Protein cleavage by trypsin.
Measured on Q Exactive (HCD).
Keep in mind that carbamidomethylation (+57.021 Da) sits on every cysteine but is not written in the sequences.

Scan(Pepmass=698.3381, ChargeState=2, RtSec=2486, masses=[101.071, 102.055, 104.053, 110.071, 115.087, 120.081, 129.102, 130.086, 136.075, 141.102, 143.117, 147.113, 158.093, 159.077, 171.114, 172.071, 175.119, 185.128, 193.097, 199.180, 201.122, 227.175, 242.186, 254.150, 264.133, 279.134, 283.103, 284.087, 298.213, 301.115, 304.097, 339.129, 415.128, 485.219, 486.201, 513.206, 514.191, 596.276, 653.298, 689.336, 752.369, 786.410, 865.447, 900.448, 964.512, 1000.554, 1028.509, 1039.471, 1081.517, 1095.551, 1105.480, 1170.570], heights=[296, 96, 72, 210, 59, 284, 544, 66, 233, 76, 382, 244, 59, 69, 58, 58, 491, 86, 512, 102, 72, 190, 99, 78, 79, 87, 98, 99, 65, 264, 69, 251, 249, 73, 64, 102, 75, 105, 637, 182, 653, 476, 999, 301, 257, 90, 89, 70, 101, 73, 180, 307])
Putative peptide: QGDMVLVGSNYGR [near certain, 99%]
Chemical formula: C58H94N18O20S
Error: +0.3 ppm
Backbone bonds with an ion: 7 of 12
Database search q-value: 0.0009
Stretches of unproven order: Q1-D3, S9-G12
Peaks accounted for: 101.07 = a1; 104.05 = immonium M; 136.08 = immonium Y; 158.09 = a2; 175.12 = y1; 283.10 = b3-H2O; 284.09 = b3-NH3; 301.12 = b3; 304.10 = internal GDM; 415.13 = b4-NH3; 513.21 = b5-H2O; 514.19 = b5-NH3; 596.28 = y5; 653.30 = y6; 689.34 = precursor-H2O(2+); 752.37 = y7; 865.45 = y8; 964.51 = y9; 1095.55 = y10